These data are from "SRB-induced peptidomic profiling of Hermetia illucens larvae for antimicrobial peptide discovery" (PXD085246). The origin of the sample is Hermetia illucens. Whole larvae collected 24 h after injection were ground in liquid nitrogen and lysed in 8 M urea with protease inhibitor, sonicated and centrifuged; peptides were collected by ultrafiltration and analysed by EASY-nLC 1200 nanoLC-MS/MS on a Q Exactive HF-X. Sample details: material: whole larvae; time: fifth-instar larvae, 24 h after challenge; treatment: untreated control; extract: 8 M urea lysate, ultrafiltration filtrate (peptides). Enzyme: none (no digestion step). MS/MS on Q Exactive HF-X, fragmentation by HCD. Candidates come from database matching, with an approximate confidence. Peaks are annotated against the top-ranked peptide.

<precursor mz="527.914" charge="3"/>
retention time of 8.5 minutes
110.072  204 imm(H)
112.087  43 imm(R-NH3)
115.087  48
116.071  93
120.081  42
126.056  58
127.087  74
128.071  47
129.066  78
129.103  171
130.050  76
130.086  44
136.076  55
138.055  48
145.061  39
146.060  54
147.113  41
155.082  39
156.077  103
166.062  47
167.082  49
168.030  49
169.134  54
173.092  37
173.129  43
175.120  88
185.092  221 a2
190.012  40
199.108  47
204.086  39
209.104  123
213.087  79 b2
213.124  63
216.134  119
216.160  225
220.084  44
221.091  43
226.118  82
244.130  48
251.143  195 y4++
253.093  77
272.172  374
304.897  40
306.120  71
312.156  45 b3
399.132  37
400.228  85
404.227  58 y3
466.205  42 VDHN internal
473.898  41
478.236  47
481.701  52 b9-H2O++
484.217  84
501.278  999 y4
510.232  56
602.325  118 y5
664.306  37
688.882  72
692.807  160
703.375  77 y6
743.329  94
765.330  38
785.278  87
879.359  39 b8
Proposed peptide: DPVDHNSNTTPQRT
Estimated confidence: 0.99
Alternative assignments: none
Modifications: none; Chemical formula: C63H100N22O26; Monoisotopic mass: 1580.7179 Da; Share of listed intensity explained: 37%; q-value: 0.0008; Protein's organism: Hermetia illucens; Measured neutral mass: 1580.720 Da